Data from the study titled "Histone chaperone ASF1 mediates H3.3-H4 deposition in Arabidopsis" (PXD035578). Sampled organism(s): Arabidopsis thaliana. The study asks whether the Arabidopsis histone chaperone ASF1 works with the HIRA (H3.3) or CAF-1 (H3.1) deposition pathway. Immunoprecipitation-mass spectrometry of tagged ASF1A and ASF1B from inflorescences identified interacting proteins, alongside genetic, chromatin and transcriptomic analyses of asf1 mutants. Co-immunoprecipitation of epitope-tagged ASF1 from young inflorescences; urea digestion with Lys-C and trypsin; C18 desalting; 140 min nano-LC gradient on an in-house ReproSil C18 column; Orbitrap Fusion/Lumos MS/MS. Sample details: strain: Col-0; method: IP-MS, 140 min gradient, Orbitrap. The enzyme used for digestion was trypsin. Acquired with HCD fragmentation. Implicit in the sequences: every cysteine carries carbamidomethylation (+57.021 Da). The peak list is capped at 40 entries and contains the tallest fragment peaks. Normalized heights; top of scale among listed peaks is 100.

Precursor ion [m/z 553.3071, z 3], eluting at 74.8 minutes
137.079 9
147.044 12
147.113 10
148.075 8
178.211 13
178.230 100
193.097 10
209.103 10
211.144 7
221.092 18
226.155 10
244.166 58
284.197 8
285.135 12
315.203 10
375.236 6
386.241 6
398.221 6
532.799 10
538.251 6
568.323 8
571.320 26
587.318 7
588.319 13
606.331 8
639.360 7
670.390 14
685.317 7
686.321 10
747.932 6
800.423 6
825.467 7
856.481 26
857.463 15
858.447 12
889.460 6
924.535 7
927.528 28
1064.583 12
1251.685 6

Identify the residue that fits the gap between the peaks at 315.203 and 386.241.
The gap amounts to 71.038; the matching residue is alanine (A) at residue mass 71.037.

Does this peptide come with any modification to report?
Nope.

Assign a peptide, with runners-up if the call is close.
YGLIFHASVVGQAAPK
Confidence: 0.99

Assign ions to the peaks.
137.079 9 [unknown]
147.044 12 [unknown]
147.113 10 [y1]
148.075 8 [unknown]
178.211 13 [unknown]
178.230 100 [unknown]
193.097 10 [a2]
209.103 10 [int HA]
211.144 7 [unknown]
221.092 18 [b2]
226.155 10 [y2-18]
244.166 58 [y2]
284.197 8 [int GLI]
285.135 12 [int FH]
315.203 10 [y3]
375.236 6 [unknown]
386.241 6 [y4]
398.221 6 [int IFH]
532.799 10 [y11(2+)]
538.251 6 [unknown]
568.323 8 [unknown]
571.320 26 [y6]
587.318 7 [unknown]
588.319 13 [unknown]
606.331 8 [y12(2+)]
639.360 7 [unknown]
670.390 14 [y7]
685.317 7 [unknown]
686.321 10 [unknown]
747.932 6 [y15(2+)]
800.423 6 [unknown]
825.467 7 [unknown]
856.481 26 [y9]
857.463 15 [unknown]
858.447 12 [unknown]
889.460 6 [b8]
924.535 7 [unknown]
927.528 28 [y10]
1064.583 12 [y11]
1251.685 6 [unknown]